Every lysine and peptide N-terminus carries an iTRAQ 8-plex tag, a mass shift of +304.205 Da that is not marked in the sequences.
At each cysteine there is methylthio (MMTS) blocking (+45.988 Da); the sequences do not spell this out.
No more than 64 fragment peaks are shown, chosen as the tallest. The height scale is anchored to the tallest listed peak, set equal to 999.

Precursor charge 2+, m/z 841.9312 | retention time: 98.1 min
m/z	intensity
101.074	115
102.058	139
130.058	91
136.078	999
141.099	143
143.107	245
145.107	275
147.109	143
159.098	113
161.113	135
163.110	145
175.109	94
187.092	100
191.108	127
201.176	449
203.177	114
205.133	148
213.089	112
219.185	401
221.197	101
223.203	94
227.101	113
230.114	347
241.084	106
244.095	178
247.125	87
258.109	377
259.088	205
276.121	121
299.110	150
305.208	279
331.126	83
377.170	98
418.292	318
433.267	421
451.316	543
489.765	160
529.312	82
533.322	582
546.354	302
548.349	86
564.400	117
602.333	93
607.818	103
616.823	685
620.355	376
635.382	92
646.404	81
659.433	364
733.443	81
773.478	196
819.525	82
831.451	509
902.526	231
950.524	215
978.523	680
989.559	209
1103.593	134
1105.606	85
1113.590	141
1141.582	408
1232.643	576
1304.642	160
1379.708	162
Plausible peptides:
1. QLLNESNEFVAD, 99%
Modifications: only the fixed ones; Formula: C66[13C]7H115N18[15N]O26; Theoretical neutral mass: 1681.8466 Da; Error: +0.7 ppm; Bond coverage: 9 of 11; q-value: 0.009; Peptide ends: one end was not made by the enzyme; Residues whose order the peaks leave open: V10-D12
Labelled peaks: b8 at 1232.643, b1 at 433.267, b3 at 659.433, b2 at 546.354, b5 at 902.526, b6 at 989.559, b4 at 773.478, b9 at 1379.708, b7 at 1103.593

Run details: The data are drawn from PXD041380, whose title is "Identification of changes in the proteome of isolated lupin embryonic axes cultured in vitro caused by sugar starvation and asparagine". Species in the dataset: Lupinus albus and Lupinus mutabilis. Sample conditions: material: embryonic axes; time: 96 h in vitro culture; medium: Heller medium. Proteolysis was carried out with trypsin. The measurements were made on Q Exactive.